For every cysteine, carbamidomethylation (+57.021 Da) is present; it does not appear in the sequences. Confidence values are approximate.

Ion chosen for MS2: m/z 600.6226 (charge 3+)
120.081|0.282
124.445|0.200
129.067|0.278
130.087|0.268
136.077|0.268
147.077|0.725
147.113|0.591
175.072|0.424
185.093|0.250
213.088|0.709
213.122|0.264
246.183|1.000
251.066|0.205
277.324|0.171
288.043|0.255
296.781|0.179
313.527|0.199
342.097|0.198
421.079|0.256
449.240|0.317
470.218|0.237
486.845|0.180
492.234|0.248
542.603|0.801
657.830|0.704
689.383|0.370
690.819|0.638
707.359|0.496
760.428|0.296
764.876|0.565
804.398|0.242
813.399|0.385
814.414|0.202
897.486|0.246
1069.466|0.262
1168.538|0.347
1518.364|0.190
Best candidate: SSPDVCSGIHATNIDVK
Chance of being right: 0.99
Alternative assignments: none
Backbone bonds with an ion: 9 of 16; From protein: galacturonan 1,4-alpha-galacturonidase (AO090026000784, Q2UE27); Species: Aspergillus oryzae; Order not fixed by the main ion series: C6-I9, T12-D15
Peak assignments:
130.087,y1-17
147.077,a2
147.113,y1
175.072,b2
185.093,internal SP
213.088,internal PD
246.183,y2
449.240,y8(2+)
542.603,y15(3+)
657.830,y12(2+)
689.383,y6
707.359,y13(2+)
760.428,y7
764.876,y14(2+)
804.398,y15-18(2+)
813.399,y15(2+)
897.486,y8

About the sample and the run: The study covers Lathyrus oleraceus and Aspergillus oryzae RIB40. The sample: material: aqueous extract of colonized pea; time: 7 days; medium: whole yellow pea (solid-state fermentation). Cleaved with trypsin. The experiment used Orbitrap Exploris 480 as its mass spectrometer.